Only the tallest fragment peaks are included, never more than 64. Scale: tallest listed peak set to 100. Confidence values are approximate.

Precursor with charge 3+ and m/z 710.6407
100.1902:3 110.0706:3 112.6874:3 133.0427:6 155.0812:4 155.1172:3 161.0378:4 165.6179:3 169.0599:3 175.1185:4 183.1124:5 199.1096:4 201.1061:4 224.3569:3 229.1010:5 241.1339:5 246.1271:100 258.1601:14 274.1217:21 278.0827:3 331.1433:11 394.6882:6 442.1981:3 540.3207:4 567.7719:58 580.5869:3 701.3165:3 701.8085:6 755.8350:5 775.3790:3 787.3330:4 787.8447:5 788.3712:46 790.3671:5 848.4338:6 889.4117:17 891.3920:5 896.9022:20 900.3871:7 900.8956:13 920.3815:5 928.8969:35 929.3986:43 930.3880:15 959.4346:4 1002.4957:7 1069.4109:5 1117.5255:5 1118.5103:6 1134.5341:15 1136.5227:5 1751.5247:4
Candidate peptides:
- C(cam)IGPEGDM(ox)HDITPGEC(cam)AVR: 99%
Chemical formula: C85H136N26O32S3
Theoretical neutral mass: 2128.8976 Da
Precursor mass error: +1.2 ppm
Intensity explained: 62%
Bond coverage: 9 of 18
Source protein: S-methylmethionine--homocysteine S-methyltransferase BHMT2 (BHMT2, Q9H2M3)
Protein's organism: Homo sapiens
Observed mass: 2128.900 Da
Ion assignments: 175.1185 is y1 | 788.3712 is y7 | 394.6882 is y7^2+ | 889.4117 is y8 | 1002.4957 is y9 | 1117.5255 is y10 | 701.3165 is y12^2+ | 787.3330 is y14^2+ | 900.3871 is y16^2+ | 928.8969 is y17^2+ | 274.1217 is b2 | 331.1433 is b3 | 896.9022 is y17-CH4SO^2+ | 920.3815 is y17-NH3^2+ | 133.0427 is a1 | 246.1271 is a2 | 155.0812 is GP internal | 110.0706 is immonium H | 900.8956 is y16^2+ iso1 | 929.3986 is y17^2+ iso1

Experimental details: Source species: Homo sapiens. Sample conditions: method: Q Exactive, LC-MS/MS. Fragmentation method: HCD.